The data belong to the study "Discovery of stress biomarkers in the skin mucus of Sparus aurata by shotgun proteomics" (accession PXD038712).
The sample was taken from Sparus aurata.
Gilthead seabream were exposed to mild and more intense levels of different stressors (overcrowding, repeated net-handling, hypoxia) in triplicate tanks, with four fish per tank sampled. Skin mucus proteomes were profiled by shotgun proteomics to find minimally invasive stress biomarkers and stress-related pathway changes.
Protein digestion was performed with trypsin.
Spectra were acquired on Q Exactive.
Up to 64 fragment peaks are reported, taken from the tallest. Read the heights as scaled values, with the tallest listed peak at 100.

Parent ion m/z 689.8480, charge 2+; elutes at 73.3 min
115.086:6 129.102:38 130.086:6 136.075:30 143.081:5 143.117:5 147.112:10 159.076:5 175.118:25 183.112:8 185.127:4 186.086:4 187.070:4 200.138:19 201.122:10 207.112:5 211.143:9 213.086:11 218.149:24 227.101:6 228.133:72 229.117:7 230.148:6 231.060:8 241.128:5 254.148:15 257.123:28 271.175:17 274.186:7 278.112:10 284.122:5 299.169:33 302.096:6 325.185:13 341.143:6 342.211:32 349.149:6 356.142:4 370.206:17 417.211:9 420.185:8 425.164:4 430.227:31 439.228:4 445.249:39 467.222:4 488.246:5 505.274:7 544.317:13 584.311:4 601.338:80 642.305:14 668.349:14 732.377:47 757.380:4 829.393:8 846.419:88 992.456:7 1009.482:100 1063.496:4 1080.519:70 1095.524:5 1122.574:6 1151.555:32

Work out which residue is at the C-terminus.
It is arginine (R).

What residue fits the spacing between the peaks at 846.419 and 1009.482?
Observed 163.063, residue mass 163.063, matched to tyrosine (Y).

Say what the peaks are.
y1 +R 175.118; y2 +V 274.186; y4 +GN 445.249; y5 +V 544.317; y6 +G 601.338; y7 +M 732.377; y8 +N 846.419; y9 +Y 1009.482; y10 +A 1080.519; y11 +A 1151.555; b3 +GGI 228.133; b4 +A 299.169; b5 +A 370.206; y6-NH3 584.311; y8-NH3 829.393; y9-NH3 992.456; y10-NH3 1063.496; a3 200.138; a4 271.175; a5 342.211; int(AA-CO) 115.086; int(AA) 143.081; int(IA) 185.127; int(YN) 278.112; int(AYN) 349.149; int(AAYN) 420.185; Imm-Y 136.075

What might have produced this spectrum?
GGIAAYNMGVGNVR - 0.99